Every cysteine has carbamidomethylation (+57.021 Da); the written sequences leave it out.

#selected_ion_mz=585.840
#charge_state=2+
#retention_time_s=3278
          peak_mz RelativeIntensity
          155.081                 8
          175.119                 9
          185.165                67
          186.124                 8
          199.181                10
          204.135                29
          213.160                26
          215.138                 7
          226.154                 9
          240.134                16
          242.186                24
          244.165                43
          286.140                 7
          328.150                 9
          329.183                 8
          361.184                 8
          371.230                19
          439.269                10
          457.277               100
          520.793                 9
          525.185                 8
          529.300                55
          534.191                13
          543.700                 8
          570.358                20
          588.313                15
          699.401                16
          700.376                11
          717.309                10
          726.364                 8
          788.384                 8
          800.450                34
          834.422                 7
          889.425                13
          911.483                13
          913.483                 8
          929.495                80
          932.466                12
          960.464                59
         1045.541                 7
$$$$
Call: IKETELPGVGK
How sure: confident
PTMs: none
Elemental formula: C52H91N13O17
Monoisotopic mass: 1169.6656 Da
Explained intensity: 50%
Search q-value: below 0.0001
Protein: RCK C-terminal domain-containing protein (aq_2028, O67822)
Residues whose order the peaks leave open: P7-V9, G10-K11
Interpreted peaks: y5 at 457.277, y9 at 929.495, y10++ at 529.300, y8 at 800.450, y2 at 204.135, b2 at 242.186, y6 at 570.358, b3 at 371.230, y7 at 699.401, y9-H2O at 911.483, y10-NH3++ at 520.793, y2-H2O at 186.124, int. PG at 155.081

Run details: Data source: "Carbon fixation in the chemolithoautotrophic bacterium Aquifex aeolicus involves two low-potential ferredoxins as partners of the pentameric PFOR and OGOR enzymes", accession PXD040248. Organism of origin: Aquifex aeolicus. Experimental condition: strain: VF5; material: cells; medium: SME mineral medium with thiosulfate under H2/CO2; time: late exponential phase; extract: total protein extract (5% SDS), S-Trap digestion. The proteins were cleaved with trypsin. Which instrument and fragmentation? Q Exactive and HCD.